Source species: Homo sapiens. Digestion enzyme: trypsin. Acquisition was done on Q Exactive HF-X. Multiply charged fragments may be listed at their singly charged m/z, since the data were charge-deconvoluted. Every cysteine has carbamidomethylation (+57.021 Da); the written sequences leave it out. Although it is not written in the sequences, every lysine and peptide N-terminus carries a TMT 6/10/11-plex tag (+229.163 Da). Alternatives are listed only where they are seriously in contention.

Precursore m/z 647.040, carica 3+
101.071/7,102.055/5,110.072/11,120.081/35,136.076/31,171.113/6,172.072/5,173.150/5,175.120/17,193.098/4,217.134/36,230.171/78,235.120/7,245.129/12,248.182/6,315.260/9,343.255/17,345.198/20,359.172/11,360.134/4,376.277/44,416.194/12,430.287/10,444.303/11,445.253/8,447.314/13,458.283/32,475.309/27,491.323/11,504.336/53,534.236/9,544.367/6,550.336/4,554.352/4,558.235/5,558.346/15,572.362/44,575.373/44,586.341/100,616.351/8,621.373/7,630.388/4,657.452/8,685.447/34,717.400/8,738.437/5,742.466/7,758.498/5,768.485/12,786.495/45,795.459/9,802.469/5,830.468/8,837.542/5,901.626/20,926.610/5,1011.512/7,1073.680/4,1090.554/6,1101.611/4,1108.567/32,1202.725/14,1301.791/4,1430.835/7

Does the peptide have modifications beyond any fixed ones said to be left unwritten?
No modification to report.

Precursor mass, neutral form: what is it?
(m/z − 1.00728) × 3 = 1938.098 Da.

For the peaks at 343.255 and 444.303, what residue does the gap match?
The residue matching the gap of 101.048 is threonine (T), residue mass 101.048.

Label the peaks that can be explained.
376.277 [y1], 447.314 [y2], 504.336 [y3], 575.373 [y4], 738.437 [y5], 795.459 [y6], 343.255 [b1], 444.303 [b2], 572.362 [b3], 685.447 [b4], 786.495 [b5], 430.287 [y2-NH3], 558.346 [y4-NH3], 554.352 [b3-H2O], 768.485 [b5-H2O], 315.260 [a1], 544.367 [a3], 657.452 [a4], 758.498 [a5], 172.072 [internal NG], 217.134 [internal PF-CO], 245.129 [internal PF], 359.172 [internal PFN], 416.194 [internal PFNG], 101.071 [immonium Q], 120.081 [immonium F], 136.076 [immonium Y], 230.171 [whole tag]

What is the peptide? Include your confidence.
1) ITQLTPFNGYAGAK (confidence 0.99)

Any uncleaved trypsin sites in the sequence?
Missed sites: 0.

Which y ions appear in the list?
y1, y2, y3, y4, y5 and y6.

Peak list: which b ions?
b1, b2, b3, b4 and b5.

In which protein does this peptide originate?
Long-chain fatty acid transport protein 2 (SLC27A2, O14975), residues 429 to 442.